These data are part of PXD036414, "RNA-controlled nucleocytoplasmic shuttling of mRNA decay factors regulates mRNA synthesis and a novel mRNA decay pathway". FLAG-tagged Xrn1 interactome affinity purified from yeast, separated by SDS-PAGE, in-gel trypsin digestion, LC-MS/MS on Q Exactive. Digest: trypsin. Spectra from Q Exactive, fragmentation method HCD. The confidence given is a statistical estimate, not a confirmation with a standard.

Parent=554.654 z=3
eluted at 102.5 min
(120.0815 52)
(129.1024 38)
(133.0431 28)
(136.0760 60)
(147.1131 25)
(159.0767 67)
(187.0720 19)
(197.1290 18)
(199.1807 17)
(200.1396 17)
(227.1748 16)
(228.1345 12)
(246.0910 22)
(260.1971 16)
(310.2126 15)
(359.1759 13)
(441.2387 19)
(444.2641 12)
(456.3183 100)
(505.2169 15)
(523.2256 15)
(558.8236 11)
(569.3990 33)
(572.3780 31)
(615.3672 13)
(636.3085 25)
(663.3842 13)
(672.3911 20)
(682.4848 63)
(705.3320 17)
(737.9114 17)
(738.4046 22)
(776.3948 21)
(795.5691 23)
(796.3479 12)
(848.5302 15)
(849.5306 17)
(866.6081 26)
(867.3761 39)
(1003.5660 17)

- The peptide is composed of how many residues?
  The peptide is 15 residues long.

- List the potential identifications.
  QHAADLC[Carbamidomethyl]AILIPVIK
Estimated confidence: 0.99

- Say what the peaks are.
  y1-H2O = 129.1024; immonium C(cam) = 133.0431; y1 = 147.1131; y2 = 260.1971; int(IPV) = 310.2126; y4 = 456.3183; b5-H2O = 505.2169; b5 = 523.2256; y5 = 569.3990; b6 = 636.3085; y6 = 682.4848; y7 = 795.5691; b7 = 796.3479; y8 = 866.6081; b8 = 867.3761